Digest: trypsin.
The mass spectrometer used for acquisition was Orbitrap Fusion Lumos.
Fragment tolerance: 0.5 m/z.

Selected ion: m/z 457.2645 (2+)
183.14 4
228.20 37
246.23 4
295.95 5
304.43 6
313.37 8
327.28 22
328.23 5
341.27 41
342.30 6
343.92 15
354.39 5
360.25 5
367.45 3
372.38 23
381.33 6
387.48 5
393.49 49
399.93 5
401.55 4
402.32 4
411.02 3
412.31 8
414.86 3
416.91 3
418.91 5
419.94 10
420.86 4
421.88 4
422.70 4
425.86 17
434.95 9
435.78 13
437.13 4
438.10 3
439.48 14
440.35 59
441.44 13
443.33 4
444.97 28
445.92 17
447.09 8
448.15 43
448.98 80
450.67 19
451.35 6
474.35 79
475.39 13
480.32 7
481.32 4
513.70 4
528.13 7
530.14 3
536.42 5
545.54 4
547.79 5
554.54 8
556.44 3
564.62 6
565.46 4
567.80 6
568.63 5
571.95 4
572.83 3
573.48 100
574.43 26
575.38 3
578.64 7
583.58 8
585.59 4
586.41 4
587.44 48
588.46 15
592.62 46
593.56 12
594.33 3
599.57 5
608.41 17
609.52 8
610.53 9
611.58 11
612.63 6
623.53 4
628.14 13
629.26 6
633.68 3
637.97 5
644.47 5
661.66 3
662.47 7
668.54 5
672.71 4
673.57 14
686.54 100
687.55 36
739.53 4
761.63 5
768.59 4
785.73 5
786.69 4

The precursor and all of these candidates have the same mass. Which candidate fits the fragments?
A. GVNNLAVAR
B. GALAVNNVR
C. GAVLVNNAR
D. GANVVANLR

Option C: GAVLVNNAR. Number of matched b and y ions: 3 for A, 6 for B, 14 for C and 7 for D.

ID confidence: 99%
Annotation: b3 (228.20), y2 (246.23), b4 (341.27), y6++ (343.92), y3 (360.25), y7++ (393.49), b5 (440.35), b5 isotope (441.44), p-H2O++ (448.15), y4 (474.35), y4 isotope (475.39), b6-H2O (536.42), b6 (554.54), y5 (573.48), y5 isotope (574.43), y6 (686.54), y6 isotope (687.55), b8 (739.53)